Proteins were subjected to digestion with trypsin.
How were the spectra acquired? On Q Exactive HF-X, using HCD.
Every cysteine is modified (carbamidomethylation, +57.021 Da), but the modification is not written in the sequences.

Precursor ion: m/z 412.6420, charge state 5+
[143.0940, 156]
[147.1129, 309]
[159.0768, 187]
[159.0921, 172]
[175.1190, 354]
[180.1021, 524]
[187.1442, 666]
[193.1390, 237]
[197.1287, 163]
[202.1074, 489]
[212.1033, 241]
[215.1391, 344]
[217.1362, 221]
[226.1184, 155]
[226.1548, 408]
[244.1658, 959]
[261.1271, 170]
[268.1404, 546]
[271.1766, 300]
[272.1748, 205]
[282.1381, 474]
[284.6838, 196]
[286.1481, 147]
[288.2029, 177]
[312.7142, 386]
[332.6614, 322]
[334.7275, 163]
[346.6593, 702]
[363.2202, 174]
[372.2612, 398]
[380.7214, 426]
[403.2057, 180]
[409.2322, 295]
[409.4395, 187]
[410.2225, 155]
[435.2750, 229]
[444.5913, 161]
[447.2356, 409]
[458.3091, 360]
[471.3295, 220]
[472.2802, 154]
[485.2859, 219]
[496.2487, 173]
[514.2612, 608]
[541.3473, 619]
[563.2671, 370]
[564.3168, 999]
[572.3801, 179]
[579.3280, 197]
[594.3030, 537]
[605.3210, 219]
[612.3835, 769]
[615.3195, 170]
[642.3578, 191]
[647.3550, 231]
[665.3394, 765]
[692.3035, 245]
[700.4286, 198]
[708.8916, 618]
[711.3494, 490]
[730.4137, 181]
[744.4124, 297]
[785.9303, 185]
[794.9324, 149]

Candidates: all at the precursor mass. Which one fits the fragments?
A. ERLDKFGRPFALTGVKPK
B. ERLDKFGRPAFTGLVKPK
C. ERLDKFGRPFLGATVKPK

C - ERLDKFGRPFLGATVKPK. A count of matched b and y ions gives 8 for A, 8 for B and 13 for C.

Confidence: 0.99
Labelled peaks: y1+ +K = 147.1129 | y2+ +P = 244.1658 | y3+ +K = 372.2612 | y4+ +V = 471.3295 | y5+ +T = 572.3801 | y6+++ +A = 215.1391 | y7+ +G = 700.4286 | b2+ +ER = 286.1481 | b4+ +LD = 514.2612 | b5+ +K = 642.3578 | b12++ = 708.8916 | b13++ +A = 744.4124 | b14++ +T = 794.9324 | y2-H2O+ = 226.1548 | y9-NH3++ = 472.2802 | b2-H2O+ = 268.1404 | b4-H2O+ = 496.2487 | b10-NH3++ = 615.3195 | b14-H2O++ = 785.9303 | parent-NH3^5 = 409.2322